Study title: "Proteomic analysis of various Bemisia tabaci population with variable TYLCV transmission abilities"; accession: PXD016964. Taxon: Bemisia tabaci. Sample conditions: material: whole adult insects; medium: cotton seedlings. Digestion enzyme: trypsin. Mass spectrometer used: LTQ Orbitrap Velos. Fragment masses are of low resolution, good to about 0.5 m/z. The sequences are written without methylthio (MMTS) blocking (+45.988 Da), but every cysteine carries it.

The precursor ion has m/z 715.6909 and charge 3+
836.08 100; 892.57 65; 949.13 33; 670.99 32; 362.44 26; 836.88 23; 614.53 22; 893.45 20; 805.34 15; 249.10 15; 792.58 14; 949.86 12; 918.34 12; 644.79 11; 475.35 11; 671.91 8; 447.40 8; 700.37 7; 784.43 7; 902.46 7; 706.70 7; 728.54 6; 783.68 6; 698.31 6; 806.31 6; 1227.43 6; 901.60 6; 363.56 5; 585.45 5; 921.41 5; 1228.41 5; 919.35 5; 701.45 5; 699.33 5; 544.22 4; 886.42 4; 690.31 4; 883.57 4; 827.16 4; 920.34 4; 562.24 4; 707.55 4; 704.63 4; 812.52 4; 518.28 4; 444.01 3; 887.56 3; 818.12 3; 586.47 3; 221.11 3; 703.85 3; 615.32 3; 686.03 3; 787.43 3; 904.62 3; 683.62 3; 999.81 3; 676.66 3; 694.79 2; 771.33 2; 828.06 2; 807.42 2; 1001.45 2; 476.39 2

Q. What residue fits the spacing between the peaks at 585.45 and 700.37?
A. Gap: 114.92 | Match: aspartate (D) | Residue mass: 115.03

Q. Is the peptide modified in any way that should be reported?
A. Yes, specifically cyclisation to pyroglutamate on the N-terminus.

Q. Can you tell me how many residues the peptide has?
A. Number of residues: 18.

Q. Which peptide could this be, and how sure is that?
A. {"(-17.03)-QHLLSQDLPEDWDKNPVK": "secure"}

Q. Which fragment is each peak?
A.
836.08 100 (y14++); 892.57 65 (y15++); 949.13 33 (y16++); 670.99 32 (y11++); 362.44 26 (b3+); 836.88 23 (none); 614.53 22 (y10++); 893.45 20 (none); 805.34 15 (b7+); 249.10 15 (b2+); 792.58 14 (y13++); 949.86 12 (none); 918.34 12 (b8+); 644.79 11 (none); 475.35 11 (b4+); 671.91 8 (none); 447.40 8 (none); 700.37 7 (y6+); 784.43 7 (none); 902.46 7 (none); 706.70 7 (none); 728.54 6 (y12++); 783.68 6 (none); 698.31 6 (none); 806.31 6 (b7+ M+1); 1227.43 6 (none); 901.60 6 (none); 363.56 5 (b3+ M+1); 585.45 5 (y5+); 921.41 5 (none); 1228.41 5 (none); 919.35 5 (b8+ M+1); 701.45 5 (none); 699.33 5 (none); 544.22 4 (none); 886.42 4 (y7+); 690.31 4 (b6+); 883.57 4 (none); 827.16 4 (none); 920.34 4 (none); 562.24 4 (b5+); 707.55 4 (none); 704.63 4 (none); 812.52 4 (none); 518.28 4 (none); 444.01 3 (none); 887.56 3 (none); 818.12 3 (none); 586.47 3 (none); 221.11 3 (a2+); 703.85 3 (none); 615.32 3 (none); 686.03 3 (none); 787.43 3 (b7-H2O+); 904.62 3 (none); 683.62 3 (none); 999.81 3 (none); 676.66 3 (none); 694.79 2 (none); 771.33 2 (none); 828.06 2 (none); 807.42 2 (none); 1001.45 2 (y8+); 476.39 2 (b4+ M+1)

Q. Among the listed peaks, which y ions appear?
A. y5, y6, y7, y8, y10, y11, y12, y13, y14, y15 and y16.

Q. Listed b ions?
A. b2, b3, b4, b5, b6, b7 and b8.